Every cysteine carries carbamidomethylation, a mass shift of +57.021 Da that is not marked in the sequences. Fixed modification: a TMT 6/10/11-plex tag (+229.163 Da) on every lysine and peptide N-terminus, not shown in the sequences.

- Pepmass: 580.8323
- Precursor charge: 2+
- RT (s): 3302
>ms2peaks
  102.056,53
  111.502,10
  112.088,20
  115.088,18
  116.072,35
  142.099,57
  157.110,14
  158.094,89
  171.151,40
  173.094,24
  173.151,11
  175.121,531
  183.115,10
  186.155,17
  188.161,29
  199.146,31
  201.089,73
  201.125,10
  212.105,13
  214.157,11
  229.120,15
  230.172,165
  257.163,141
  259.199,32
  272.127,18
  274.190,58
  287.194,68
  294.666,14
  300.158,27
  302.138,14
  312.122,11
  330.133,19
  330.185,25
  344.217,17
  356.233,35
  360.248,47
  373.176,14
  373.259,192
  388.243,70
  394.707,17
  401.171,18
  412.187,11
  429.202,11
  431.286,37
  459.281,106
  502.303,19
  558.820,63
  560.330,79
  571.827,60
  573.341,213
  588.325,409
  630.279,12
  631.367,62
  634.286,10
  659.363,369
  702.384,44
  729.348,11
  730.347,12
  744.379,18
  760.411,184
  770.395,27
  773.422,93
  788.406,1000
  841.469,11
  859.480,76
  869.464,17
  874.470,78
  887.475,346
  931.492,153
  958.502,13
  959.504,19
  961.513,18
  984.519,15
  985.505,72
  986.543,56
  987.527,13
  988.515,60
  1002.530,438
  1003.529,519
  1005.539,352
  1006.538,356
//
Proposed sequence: GTAEAEVVR
Reliability: 99%
Next best: n/a
Formula: C46[13C]4H86N13[15N]O17; Calculated monoisotopic mass: 1159.6400 Da; Error: +8.7 ppm; Intensity explained: 68%; Protein match: Band 7 protein (Dhaf_3314, B8G2I2); Location: 376-384; Protein's organism: Desulfitobacterium hafniense; Residues the ladder does not order: none
Peaks accounted for: [(102.056, "imm. E"), (112.088, "imm. R-NH3"), (157.110, "y1-H2O"), (158.094, "y1-NH3"), (171.151, "internal VV-CO"), (173.094, "internal TA"), (175.121, "y1"), (199.146, "internal VV"), (201.089, "internal AE"), (201.125, "internal EV-CO"), (229.120, "internal EV"), (230.172, "cleaved tag"), (257.163, "y2-NH3"), (259.199, "a1"), (272.127, "internal AEA"), (274.190, "y2"), (287.194, "b1"), (300.158, "internal AEV"), (302.138, "internal TAE"), (312.122, "internal EAE-H2O"), (330.133, "internal EAE"), (356.233, "y3-NH3"), (360.248, "a2"), (373.176, "internal TAEA"), (373.259, "y3"), (388.243, "b2"), (401.171, "internal AEAE"), (429.202, "internal EAEV"), (431.286, "a3"), (459.281, "b3"), (502.303, "y4"), (560.330, "a4"), (571.827, "precursor-H2O++"), (573.341, "y5"), (588.325, "b4"), (631.367, "a5"), (659.363, "b5"), (702.384, "y6"), (760.411, "a6"), (770.395, "b6-H2O"), (773.422, "y7"), (788.406, "b6"), (859.480, "a7"), (869.464, "b7-H2O"), (874.470, "y8"), (887.475, "b7"), (986.543, "b8")]

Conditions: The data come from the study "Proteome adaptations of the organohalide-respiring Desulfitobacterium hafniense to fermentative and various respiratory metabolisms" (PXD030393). Derived from Desulfitobacterium hafniense DCB-2. Experimental condition: strain: DCB-2; material: cells; extract: OFF-Gel peptide fraction; fraction: 01. enzyme=trypsin. Precursors were fragmented using HCD; instrument: Orbitrap Fusion Lumos.